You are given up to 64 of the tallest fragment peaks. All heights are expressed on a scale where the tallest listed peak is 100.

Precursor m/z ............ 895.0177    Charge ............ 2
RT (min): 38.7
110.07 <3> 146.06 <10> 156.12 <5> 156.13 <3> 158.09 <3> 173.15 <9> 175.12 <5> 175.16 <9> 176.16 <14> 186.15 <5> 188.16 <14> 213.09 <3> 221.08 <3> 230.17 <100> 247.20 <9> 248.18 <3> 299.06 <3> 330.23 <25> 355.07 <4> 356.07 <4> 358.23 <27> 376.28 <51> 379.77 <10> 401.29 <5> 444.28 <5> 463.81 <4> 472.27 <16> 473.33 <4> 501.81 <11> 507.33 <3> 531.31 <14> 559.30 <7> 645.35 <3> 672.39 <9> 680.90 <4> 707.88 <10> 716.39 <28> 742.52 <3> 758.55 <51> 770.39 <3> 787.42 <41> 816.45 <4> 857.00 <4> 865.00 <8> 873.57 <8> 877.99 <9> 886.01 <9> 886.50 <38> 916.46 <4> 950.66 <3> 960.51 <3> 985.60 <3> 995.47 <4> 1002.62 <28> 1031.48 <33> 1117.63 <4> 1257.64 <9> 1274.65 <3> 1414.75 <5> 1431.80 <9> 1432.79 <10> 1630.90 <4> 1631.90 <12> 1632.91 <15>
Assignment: [TMT6plex]-QNSLDEDLIRK[TMT6plex] - 99%
Modifications: a TMT 6/10/11-plex tag on the N-terminus and a TMT 6/10/11-plex tag on K11 | Molecular formula: C71[13C]8H135N19[15N]2O25 | Calculated mass: 1788.0147 Da | Intensity explained: 66% | Bond coverage: 9 of 10 | Organism: Mus musculus | Neutral mass: 1788.021 Da | Order not fixed by the main ion series: none
Annotated peaks: {"y1+": 376.28, "y4+": 758.55, "y5+": 873.57, "y6+": 1002.62, "y6++": 501.81, "y10+": 1431.80, "b1+": 358.23, "b2+": 472.27, "b3+": 559.30, "b4+": 672.39, "b5+": 787.42, "b6+": 916.46, "b7+": 1031.48, "b9+": 1257.64, "b5-NH3+": 770.39, "a1+": 330.23, "a2+": 444.28, "a3+": 531.31, "precursor-H2O++": 886.01, "precursor-NH3++": 886.50, "tag ion": 230.17, "y10+ M+1": 1432.79}

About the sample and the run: Taxon: Mus musculus. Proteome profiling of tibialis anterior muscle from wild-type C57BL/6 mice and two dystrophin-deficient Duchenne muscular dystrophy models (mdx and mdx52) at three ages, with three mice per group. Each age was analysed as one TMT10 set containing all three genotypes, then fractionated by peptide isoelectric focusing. Conditions of this sample: strain: C57BL/6 background; material: tibialis anterior muscle; health: mixed: healthy and Duchenne muscular dystrophy models; time: 16 weeks of age; multiplexed genotypes: wild type, mdx, mdx52 (3 mice each); fraction: IEF fraction 57. Digest: trypsin. Note that the data were acquired on Q Exactive with HCD fragmentation.